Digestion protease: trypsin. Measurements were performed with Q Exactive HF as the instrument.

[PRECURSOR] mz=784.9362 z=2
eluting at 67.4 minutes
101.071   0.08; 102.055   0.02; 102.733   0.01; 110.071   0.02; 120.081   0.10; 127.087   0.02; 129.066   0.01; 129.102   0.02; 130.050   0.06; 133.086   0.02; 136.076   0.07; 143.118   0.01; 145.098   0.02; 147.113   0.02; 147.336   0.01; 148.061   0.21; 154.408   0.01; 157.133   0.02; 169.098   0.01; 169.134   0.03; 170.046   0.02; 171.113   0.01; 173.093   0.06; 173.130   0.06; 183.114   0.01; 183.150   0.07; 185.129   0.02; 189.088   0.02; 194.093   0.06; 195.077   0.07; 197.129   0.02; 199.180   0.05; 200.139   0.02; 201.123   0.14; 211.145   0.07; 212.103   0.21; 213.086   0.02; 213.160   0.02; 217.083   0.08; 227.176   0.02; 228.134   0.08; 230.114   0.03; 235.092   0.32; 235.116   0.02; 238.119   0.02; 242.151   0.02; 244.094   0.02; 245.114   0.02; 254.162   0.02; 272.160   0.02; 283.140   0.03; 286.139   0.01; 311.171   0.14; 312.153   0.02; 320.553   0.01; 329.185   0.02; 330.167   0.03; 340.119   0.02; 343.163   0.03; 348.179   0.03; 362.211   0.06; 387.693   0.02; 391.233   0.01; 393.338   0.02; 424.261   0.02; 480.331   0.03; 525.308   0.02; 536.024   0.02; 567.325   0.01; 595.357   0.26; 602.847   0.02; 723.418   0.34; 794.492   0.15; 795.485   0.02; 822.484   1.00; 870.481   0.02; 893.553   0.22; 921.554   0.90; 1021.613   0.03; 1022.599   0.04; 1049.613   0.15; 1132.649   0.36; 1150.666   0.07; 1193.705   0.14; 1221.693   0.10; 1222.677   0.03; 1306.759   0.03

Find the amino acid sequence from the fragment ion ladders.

For the precursor at m/z 784.9362 in charge state 2+, the neutral mass is 1567.858 Da.

With water plus a proton (19.018) as the starting point, the y ladder from the C-terminus reads:
y1 148.061: +129.043 = E
y2 235.092: +87.031 = S
y3 348.179: +113.087 = L/I
Between the last y ion and the whole peptide (MH+): 1220.69 = a gap of unknown composition

b-ion series, N-terminus onward, starting at 1.007 (a proton):
b2 254.162: +253.155 = a gap, perhaps P + R
b4 480.331: +226.169 = possibly L/I + L/I
b5 595.357: +115.026 = D
b6 723.418: +128.061 = Q
b7 822.484: +99.066 = V
b8 921.554: +99.070 = V
b9 1049.613: +128.059 = Q
b10 1150.666: +101.053 = T
b11 1221.693: +71.027 = A
From the last b ion to the whole peptide (MH+, less water): 329.16 = a gap of unknown composition

Partial sequence: <253.155><226.169>DQVVQTALSE. Read L as L or I.

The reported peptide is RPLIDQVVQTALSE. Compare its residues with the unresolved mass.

- RP: calculated 253.154, observed 253.155
- LI: calculated 226.168, observed 226.169
Total: 1567.857 Da calculated, 1567.858 Da from the precursor.

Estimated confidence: 0.99
Peak assignments: 101.07 = imm(Q) | 102.06 = imm(E) | 130.05 = y1-18 | 145.10 = int TA-28 | 148.06 = y1 | 157.13 = int AL-28 | 173.09 = int TA | 173.13 = int LS-28 | 183.11 = int LS-18 | 183.15 = int PL-28 | 185.13 = int AL | 199.18 = int LI-28 | 200.14 = int QV-28 | 201.12 = int LS | 211.15 = int PL | 212.10 = int QT-18 | 217.08 = y2-18 | 227.18 = int LI | 228.13 = int QV | 230.11 = int QT | 235.09 = y2 | 244.09 = int DQ | 254.16 = b2 | 272.16 = int ALS | 311.17 = int VQT-18 | 329.19 = int VQT | 330.17 = y3-18 | 343.16 = int DQV | 348.18 = y3 | 480.33 = b4 | 525.31 = b9^2 | 567.33 = b10-17^2 | 595.36 = b5 | 723.42 = b6 | 794.49 = a7 | 822.48 = b7 | 893.55 = a8 | 921.55 = b8 | 1021.61 = a9 | 1049.61 = b9 | 1132.65 = b10-18 | 1150.67 = b10 | 1193.71 = a11 | 1221.69 = b11